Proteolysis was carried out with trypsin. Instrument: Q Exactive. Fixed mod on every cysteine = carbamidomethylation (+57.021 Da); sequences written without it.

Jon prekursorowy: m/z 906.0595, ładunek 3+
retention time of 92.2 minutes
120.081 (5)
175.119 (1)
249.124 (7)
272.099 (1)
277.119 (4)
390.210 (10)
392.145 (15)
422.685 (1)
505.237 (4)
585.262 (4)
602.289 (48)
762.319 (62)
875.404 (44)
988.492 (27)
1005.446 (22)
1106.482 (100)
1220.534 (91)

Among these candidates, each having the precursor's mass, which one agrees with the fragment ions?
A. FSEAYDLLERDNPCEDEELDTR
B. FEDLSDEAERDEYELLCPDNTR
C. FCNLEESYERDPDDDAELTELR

B = FEDLSDEAERDEYELLCPDNTR. For the b and y ions, the match counts are 1 for A, 12 for B and 1 for C.

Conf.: very strong
Peak assignments: 175.12 y1; 390.21 y3; 602.29 y5; 762.32 y6; 875.40 y7; 988.49 y8; 1005.45 y16^2; 1220.53 y20^2; 277.12 b2; 392.15 b3; 505.24 b4; 1106.48 b18^2; 585.26 y5-NH3; 249.12 a2; 120.08 imm F